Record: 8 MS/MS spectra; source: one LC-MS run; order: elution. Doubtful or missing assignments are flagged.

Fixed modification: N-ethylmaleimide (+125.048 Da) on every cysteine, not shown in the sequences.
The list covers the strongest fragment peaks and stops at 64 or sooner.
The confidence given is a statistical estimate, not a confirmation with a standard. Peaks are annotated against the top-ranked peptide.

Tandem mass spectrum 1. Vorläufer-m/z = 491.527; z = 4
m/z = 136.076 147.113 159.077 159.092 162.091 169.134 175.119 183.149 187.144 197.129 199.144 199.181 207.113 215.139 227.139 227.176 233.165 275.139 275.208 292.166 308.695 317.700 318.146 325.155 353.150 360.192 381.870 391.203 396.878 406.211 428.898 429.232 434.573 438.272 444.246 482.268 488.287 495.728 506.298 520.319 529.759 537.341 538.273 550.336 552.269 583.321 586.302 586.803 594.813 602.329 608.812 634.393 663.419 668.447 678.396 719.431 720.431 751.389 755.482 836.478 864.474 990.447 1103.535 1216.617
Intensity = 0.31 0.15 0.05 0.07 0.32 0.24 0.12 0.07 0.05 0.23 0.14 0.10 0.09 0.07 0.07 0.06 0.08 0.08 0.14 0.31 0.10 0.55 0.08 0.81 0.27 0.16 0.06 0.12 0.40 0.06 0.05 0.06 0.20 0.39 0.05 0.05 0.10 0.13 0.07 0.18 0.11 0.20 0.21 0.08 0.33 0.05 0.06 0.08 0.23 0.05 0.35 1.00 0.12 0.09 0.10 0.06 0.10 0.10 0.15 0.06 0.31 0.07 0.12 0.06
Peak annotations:
147.113 → y1 +K
275.208 → y2 +K
438.272 → y3 +Y
537.341 → y4 +V
634.393 → y5 +P
317.700 → y5^2
353.150 → b2 +(+26.02)-YY
990.447 → b7
495.728 → b7^2
1103.535 → b8 +I
552.269 → b8^2
1216.617 → b9 +L
608.812 → b9^2
406.211 → b9^3
520.319 → y4-NH3
162.091 → a1
325.155 → a2
169.134 → PV-CO internal
197.129 → PV internal
199.181 → IL-CO internal
227.176 → IL internal
292.166 → YK internal
360.192 → PVY internal
488.287 → PVYK internal
136.076 → Y immonium
159.092 → W immonium
Interpretation: (+26.02)-YYWGHKEILIPVYKK
P(correct): 0.85
Backbone bonds with an ion: 9 of 14
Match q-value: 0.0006

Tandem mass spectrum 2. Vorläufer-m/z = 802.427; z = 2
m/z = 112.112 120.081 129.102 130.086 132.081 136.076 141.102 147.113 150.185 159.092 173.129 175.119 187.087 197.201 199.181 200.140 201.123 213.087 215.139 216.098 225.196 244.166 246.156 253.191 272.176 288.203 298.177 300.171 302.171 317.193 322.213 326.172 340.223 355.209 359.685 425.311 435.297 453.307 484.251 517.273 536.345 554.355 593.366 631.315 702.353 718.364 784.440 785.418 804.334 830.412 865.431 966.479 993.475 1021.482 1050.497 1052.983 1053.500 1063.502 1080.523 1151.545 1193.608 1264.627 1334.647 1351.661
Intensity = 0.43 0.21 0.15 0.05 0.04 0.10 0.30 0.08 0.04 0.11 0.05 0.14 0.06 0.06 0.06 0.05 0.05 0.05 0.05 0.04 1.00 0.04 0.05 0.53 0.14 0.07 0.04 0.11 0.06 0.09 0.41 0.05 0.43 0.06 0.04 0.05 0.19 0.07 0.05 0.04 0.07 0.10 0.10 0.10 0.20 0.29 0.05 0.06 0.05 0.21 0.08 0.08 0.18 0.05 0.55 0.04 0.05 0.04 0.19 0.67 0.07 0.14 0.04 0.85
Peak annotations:
175.119 → y1 +R
246.156 → y2 +A
317.193 → y3 +A
517.273 → y5 +AE
631.315 → y6 +N
702.353 → y7 +A
830.412 → y8 +Q
993.475 → y9 +Y
1050.497 → y10 +G
1151.545 → y11 +T
1264.627 → y12 +I
1351.661 → y13 +S
253.191 → b2 +(+26.02)-II
340.223 → b3 +S
453.307 → b4 +I
554.355 → b5 +T
322.213 → b3-H2O
435.297 → b4-H2O
536.345 → b5-H2O
593.366 → b6-H2O
112.112 → a1
225.196 → a2
425.311 → a4
173.129 → IS-CO internal
201.123 → IS internal
215.139 → IT internal
302.171 → SIT internal
136.076 → Y immonium
Interpretation: (+26.02)-IISITGYQANAEAAR
P(correct): 0.80

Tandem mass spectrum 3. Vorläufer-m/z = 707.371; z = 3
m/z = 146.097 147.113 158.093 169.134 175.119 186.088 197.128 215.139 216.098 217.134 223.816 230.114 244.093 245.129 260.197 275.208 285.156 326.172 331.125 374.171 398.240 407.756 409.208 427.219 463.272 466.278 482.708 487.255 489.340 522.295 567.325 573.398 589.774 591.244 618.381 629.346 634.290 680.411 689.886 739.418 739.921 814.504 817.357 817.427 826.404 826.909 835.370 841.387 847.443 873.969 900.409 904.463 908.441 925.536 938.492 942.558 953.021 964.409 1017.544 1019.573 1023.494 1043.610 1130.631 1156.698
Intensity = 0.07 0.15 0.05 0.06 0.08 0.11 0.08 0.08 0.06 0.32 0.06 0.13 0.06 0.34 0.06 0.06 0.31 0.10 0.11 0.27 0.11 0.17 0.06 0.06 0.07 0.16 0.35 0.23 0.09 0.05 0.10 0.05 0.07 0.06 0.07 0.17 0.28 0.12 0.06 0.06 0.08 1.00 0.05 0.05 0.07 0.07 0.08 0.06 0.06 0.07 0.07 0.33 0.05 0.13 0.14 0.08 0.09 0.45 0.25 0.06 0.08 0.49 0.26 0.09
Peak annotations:
147.113 → y1 +K
275.208 → y2 +K
489.340 → y4 +TI
618.381 → y5 +E
814.504 → y7 +PV
407.756 → y7^2
942.558 → y8 +Q
1043.610 → y9 +T
1156.698 → y10 +I
817.427 → y14^2
873.969 → y15^2 +L
938.492 → y16^2 +E
245.129 → b2 +(+26.02)-FA
374.171 → b3 +E
487.255 → b4 +L
634.290 → b5 +M(+15.99)
835.370 → b7 +SN
964.409 → b8 +E
925.536 → y8-NH3
463.272 → y8-NH3^2
817.357 → b7-H2O
900.409 → b8-CH4SO
146.097 → a1
217.134 → a2
169.134 → PV-CO internal
197.128 → PV internal
215.139 → IT internal
216.098 → NE-CO internal
230.114 → TQ internal
244.093 → NE internal
326.172 → PVE internal
331.125 → SNE internal
427.219 → PVET internal
Interpretation: (+26.02)-FAELM(+15.99)SNEITQPVETIKK
P(correct): 0.85
Backbone bonds with an ion: 13 of 17
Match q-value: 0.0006

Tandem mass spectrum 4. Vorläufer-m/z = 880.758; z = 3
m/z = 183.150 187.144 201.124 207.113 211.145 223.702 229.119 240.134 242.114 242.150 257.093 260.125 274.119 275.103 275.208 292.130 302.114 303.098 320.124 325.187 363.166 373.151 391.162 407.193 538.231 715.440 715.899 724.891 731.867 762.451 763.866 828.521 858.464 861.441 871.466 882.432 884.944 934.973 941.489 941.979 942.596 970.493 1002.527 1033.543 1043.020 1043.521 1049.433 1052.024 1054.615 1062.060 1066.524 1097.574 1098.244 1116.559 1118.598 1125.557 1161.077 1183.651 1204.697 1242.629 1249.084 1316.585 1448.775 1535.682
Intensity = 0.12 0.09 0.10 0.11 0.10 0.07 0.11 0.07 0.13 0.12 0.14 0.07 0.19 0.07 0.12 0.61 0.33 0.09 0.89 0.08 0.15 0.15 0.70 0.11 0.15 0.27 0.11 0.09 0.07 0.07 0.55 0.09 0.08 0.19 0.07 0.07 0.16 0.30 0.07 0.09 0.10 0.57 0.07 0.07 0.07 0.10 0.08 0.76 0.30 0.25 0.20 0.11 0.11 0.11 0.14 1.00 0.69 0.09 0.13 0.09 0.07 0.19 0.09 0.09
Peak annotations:
275.208 → y2 +KK
715.440 → y6
828.521 → y7 +L
1054.615 → y9 +PE
1183.651 → y10 +E
1448.775 → y12 +HQ
724.891 → y12^2
861.441 → y15^2 +GTD
934.973 → y16^2 +F
970.493 → y17^2 +A
1052.024 → y18^2 +Y
1125.557 → y19^2 +F
1161.077 → y20^2 +A
320.124 → b2 +(+42.01)-NY
391.162 → b3 +A
538.231 → b4 +F
1043.020 → y18-H2O^2
1043.521 → y18-NH3^2
1116.559 → y19-H2O^2
302.114 → b2-H2O
303.098 → b2-NH3
373.151 → b3-H2O
292.130 → a2
363.166 → a3
183.150 → LP-CO internal
211.145 → LP internal
Interpretation: (+42.01)-NYAFYAFGTDHQEPELPTIEKK
P(correct): 0.40

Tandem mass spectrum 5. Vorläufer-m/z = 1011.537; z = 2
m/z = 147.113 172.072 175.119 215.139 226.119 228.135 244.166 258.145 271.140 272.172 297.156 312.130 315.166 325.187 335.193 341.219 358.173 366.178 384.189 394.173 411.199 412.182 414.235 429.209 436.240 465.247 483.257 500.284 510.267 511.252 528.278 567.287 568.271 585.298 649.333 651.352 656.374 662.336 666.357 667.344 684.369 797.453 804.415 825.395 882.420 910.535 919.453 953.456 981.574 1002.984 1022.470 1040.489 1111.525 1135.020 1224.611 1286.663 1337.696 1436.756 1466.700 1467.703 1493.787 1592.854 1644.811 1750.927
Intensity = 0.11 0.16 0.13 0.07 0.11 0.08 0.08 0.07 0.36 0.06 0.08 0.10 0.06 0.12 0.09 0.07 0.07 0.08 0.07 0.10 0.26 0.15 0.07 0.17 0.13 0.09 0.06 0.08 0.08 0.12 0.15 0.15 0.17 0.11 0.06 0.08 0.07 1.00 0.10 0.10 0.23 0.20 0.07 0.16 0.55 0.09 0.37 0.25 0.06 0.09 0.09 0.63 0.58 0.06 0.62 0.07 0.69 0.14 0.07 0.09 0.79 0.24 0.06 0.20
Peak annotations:
147.113 → y1 +K
335.193 → y3 +ST
436.240 → y4 +T
662.336 → y6 +PE
825.395 → y7 +Y
882.420 → y8 +G
953.456 → y9 +A
1040.489 → y10 +S
1111.525 → y11 +A
1224.611 → y12 +L
1337.696 → y13 +I
1436.756 → y14 +V
1493.787 → y15 +G
1592.854 → y16 +V
1750.927 → y18 +SA
172.072 → b2 +NG
271.140 → b3 +V
358.173 → b4 +S
429.209 → b5 +A
528.278 → b6 +V
585.298 → b7 +G
684.369 → b8 +V
797.453 → b9 +I
910.535 → b10 +L
981.574 → b11 +A
411.199 → b5-H2O
412.182 → b5-NH3
510.267 → b6-H2O
511.252 → b6-NH3
567.287 → b7-H2O
568.271 → b7-NH3
666.357 → b8-H2O
667.344 → b8-NH3
500.284 → a6
656.374 → a8
228.135 → AVG internal
258.145 → VSA internal
315.166 → GVSA internal
Interpretation: NGVSAVGVILASAGYPETSTK at M+1
P(correct): 0.99
Chemical formula: C88H145N23O31
Backbone bonds with an ion: 17 of 20
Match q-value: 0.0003

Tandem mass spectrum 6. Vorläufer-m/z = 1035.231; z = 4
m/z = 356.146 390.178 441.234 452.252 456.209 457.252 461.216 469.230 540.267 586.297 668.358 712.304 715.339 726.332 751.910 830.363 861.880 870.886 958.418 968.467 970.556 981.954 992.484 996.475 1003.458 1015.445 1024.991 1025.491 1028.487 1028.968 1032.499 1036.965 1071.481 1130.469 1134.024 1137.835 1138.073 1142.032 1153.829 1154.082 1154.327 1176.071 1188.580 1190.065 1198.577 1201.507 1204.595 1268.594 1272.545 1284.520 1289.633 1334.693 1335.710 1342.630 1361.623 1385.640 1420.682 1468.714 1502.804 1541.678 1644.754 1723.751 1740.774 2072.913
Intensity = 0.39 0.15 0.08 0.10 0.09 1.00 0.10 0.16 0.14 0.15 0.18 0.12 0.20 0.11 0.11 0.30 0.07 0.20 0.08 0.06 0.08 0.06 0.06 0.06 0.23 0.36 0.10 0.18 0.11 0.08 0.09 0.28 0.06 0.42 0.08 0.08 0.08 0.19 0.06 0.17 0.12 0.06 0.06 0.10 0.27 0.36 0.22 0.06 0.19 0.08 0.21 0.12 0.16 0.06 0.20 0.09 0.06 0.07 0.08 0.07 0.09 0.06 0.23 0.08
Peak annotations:
457.252 → y4
586.297 → y5 +E
715.339 → y6 +E
830.363 → y7 +D
958.418 → y8 +Q
1015.445 → y9 +G
1130.469 → y10 +D
1201.507 → y11 +A
1272.545 → y12 +A
1385.640 → y13 +I
1740.774 → y16 +PEE
870.886 → y16^2
1032.499 → y19^2 +PLL
390.178 → b3 +NFQ
461.216 → b4 +A
1003.458 → b9
1361.623 → b13
1644.754 → b15 +PW
2072.913 → b20
1036.965 → b20^2
1142.032 → b22^2 +PL
1198.577 → b23^2 +L
1723.751 → y16-NH3
861.880 → y16-H2O^2
1190.065 → b23-NH3^2
356.146 → PEE internal
469.230 → LPEE internal
540.267 → PEEIA internal
Interpretation: NFQAAAEDRPGGFPWGGEGQPLLPEEIAADGQDEEPANR at M+2
P(correct): 0.90
Chemical formula: C179H263N51O63
Backbone bonds with an ion: 18 of 38
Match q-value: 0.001
Protein's organism: Drosophila melanogaster

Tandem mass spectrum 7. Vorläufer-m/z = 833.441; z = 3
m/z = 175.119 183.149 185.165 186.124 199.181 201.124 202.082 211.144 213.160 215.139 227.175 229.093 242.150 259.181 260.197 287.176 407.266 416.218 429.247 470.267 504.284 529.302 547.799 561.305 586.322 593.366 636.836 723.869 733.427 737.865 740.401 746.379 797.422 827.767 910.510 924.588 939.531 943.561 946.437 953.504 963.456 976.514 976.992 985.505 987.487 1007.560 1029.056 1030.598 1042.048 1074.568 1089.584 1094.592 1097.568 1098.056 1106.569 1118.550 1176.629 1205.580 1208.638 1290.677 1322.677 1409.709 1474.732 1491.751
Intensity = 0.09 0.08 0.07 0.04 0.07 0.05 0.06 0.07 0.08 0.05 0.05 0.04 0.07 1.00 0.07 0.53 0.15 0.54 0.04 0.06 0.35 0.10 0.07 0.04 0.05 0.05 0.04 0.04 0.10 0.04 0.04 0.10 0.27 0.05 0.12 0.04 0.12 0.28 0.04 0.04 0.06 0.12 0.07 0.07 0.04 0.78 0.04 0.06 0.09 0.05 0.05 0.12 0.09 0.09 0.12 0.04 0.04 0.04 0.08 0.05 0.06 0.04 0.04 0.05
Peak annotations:
260.197 → y2 +LK
407.266 → y3 +F
593.366 → y5 +SV
740.401 → y6 +M(+15.99)
797.422 → y7 +G
910.510 → y8 +L
1007.560 → y9 +P
504.284 → y9^2
1094.592 → y10 +S
547.799 → y10^2
1208.638 → y11 +N
1322.677 → y12 +N
1409.709 → y13 +S
985.505 → y18^2
1042.048 → y19^2 +I
1106.569 → y20^2 +E
287.176 → b2 +(+26.02)-FL
416.218 → b3 +E
529.302 → b4 +I
586.322 → b5 +G
976.514 → b8 +KFD
1176.629 → b10 +LS
1290.677 → b11 +N
1491.751 → b13 +NS
746.379 → b13^2
733.427 → y7-CH4SO
943.561 → y9-CH4SO
1030.598 → y10-CH4SO
953.504 → y18-CH4SO^2
976.992 → y18-NH3^2
1074.568 → y20-CH4SO^2
1097.568 → y20-H2O^2
1098.056 → y20-NH3^2
636.836 → b11-H2O^2
1474.732 → b13-NH3
737.865 → b13-NH3^2
259.181 → a2
827.767 → prec-NH3^3
183.149 → PL-CO internal
186.124 → GK internal
201.124 → LS internal
202.082 → SN internal
211.144 → PL internal
229.093 → NN internal
Interpretation: (+26.02)-FLEIGKFDLSNNSPLGM(+15.99)SVFLK
P(correct): 0.85
Backbone bonds with an ion: 16 of 21
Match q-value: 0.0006
Protein's organism: Drosophila melanogaster

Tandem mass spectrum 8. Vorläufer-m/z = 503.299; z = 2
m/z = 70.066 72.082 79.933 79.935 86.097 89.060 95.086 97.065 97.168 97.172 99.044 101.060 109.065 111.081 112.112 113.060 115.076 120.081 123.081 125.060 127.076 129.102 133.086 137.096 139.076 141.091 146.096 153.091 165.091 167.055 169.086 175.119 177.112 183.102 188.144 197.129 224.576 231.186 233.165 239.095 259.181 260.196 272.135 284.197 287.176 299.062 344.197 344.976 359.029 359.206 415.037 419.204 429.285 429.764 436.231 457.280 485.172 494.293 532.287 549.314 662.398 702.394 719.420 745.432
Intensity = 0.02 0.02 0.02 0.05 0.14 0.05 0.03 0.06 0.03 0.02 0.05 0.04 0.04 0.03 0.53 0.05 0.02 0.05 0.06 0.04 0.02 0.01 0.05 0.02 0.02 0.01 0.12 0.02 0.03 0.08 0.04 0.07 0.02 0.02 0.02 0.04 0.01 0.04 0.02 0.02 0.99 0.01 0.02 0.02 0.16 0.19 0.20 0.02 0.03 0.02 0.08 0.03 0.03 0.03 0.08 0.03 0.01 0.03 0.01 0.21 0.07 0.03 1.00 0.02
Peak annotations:
175.119 → y1 +R
436.231 → y3 +FN
549.314 → y4 +I
662.398 → y5 +I
719.420 → y6 +G
287.176 → b2 +(+26.02)-FL
344.197 → b3 +G
457.280 → b4 +I
272.135 → y2-NH3
419.204 → y3-NH3
532.287 → y4-NH3
702.394 → y6-NH3
146.096 → a1
259.181 → a2
429.285 → a4
494.293 → prec-H2O^2
284.197 → LGI internal
86.097 → L/I immonium
120.081 → F immonium
Interpretation: (+26.02)-FLGIIFNR
P(correct): 0.70

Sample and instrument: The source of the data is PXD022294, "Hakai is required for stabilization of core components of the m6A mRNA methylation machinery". Species sampled: Drosophila melanogaster. Sample details: strain: S2R+; material: cells; genotype: control knockdown (lacZ dsRNA). Digested with trypsin. Which instrument and fragmentation? Q Exactive Plus and HCD.